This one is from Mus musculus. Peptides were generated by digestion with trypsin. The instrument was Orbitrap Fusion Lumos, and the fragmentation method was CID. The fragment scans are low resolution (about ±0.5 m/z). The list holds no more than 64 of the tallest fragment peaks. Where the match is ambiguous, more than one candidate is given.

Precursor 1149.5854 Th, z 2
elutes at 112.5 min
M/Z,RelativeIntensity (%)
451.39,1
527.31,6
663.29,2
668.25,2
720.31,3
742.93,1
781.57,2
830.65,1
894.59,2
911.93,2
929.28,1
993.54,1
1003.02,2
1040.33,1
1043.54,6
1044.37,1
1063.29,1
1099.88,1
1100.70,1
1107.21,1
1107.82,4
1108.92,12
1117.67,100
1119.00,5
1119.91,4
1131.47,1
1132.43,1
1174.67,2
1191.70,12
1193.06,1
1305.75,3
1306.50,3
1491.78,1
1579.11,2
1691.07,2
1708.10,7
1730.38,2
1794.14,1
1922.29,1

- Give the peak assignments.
  y3+ 668.25; b4+ 720.31; y4+ 781.57; b8+ 1107.82; y8+ 1191.70; y9+ 1305.75; y12+ 1579.11; y13+ 1708.10

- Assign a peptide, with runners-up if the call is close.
  1. [+229.1629]-M[+15.9949]VDESSVNPGQQLYEK[+229.1629] 99%

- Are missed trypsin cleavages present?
  No site was missed.

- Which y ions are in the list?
  y3, y4, y8, y9, y12 and y13.